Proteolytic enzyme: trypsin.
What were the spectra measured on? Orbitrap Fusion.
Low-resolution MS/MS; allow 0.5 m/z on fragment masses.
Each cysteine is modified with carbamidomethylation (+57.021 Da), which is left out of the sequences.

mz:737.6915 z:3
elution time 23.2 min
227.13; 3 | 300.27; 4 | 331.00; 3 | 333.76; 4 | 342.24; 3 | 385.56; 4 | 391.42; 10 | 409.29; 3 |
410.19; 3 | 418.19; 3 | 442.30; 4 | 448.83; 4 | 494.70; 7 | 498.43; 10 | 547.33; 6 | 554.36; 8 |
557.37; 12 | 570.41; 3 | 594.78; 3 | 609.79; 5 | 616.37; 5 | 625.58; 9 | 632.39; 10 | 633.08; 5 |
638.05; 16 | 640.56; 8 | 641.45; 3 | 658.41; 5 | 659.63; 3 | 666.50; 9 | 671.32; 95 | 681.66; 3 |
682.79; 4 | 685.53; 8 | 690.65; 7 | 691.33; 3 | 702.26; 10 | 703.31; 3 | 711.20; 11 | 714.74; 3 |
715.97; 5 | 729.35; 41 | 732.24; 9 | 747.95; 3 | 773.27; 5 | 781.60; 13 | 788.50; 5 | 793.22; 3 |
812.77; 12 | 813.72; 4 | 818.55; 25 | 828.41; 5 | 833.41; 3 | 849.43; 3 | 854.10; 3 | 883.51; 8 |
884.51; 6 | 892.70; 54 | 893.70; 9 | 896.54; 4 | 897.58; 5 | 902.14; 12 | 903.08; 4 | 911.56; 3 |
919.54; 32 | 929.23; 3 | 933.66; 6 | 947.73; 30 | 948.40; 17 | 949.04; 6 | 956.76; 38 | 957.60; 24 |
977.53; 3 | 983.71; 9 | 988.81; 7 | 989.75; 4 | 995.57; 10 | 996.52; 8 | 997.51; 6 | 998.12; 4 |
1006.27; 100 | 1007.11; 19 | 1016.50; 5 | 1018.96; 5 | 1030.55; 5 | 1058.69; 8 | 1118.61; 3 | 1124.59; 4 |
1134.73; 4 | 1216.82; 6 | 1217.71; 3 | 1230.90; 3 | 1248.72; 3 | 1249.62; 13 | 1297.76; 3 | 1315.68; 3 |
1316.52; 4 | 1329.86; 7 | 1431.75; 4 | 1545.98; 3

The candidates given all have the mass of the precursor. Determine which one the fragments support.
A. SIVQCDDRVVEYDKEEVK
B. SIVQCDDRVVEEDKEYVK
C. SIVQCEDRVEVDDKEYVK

SIVQCEDRVEVDDKEYVK, option C.

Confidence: 99%
Annotation:
* 409.29 = y3
* 666.50 = y5
* 781.60 = y6
* 896.54 = y7
* 995.57 = y8
* 498.43 = y8(2+)
* 1124.59 = y9
* 690.65 = y11(2+)
* 747.95 = y12(2+)
* 812.77 = y13(2+)
* 892.70 = y14(2+)
* 956.76 = y15(2+)
* 638.05 = y15(3+)
* 1006.27 = y16(2+)
* 671.32 = y16(3+)
* 300.27 = b3
* 1216.82 = b10
* 1315.68 = b11
* 658.41 = b11(2+)
* 715.97 = b12(2+)
* 902.14 = b15(2+)
* 983.71 = b16(2+)
* 977.53 = y8-18
* 883.51 = y14-18(2+)
* 947.73 = y15-18(2+)
* 570.41 = b5-18
* 391.42 = y6(2+) or y3-18
* 996.52 = y8 isotope
* 1217.71 = b10 isotope